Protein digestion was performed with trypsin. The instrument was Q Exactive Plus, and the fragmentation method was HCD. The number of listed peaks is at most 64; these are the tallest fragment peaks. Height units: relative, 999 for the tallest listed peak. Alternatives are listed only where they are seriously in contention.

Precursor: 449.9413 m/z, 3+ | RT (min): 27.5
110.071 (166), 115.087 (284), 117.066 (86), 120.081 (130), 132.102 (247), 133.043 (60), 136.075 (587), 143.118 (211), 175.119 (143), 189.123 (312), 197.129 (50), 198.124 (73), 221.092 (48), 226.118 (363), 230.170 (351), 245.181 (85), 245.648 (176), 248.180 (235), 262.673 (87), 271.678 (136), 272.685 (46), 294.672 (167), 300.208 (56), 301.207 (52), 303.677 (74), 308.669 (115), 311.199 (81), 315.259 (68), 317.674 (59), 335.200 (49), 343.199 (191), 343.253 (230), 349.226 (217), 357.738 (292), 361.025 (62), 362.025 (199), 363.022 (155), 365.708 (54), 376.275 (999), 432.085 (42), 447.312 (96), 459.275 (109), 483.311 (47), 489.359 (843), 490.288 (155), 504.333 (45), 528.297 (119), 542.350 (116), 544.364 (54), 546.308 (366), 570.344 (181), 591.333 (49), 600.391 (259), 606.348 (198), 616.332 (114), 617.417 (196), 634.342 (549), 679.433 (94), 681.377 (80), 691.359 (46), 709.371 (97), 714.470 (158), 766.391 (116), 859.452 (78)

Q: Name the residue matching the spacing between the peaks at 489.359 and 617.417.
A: For a gap of 128.058, the match is glutamine (Q), with residue mass 128.059.

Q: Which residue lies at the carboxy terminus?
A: K = lysine.

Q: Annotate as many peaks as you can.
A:
* 230.170 = intact tag
* 245.181 = y2^2
* 315.259 = a1
* 343.253 = b1
* 349.226 = y4-17^2
* 357.738 = y4^2
* 376.275 = y1
* 483.311 = b3-64
* 489.359 = y2
* 490.288 = b2
* 570.344 = b4-64
* 600.391 = y3-17
* 606.348 = a4
* 616.332 = b4-18
* 617.417 = y3
* 634.342 = b4
* 714.470 = y4
* 859.452 = b6

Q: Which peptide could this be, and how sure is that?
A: [+229.1629]-IM[+15.9949]GSPQLK[+229.1629]
Probability: 99%

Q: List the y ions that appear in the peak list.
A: y1, y2, y3 and y4.

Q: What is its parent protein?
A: NYN domain-containing protein (DQK91_09150, A0A6P1ZKG8), residues 81 to 88.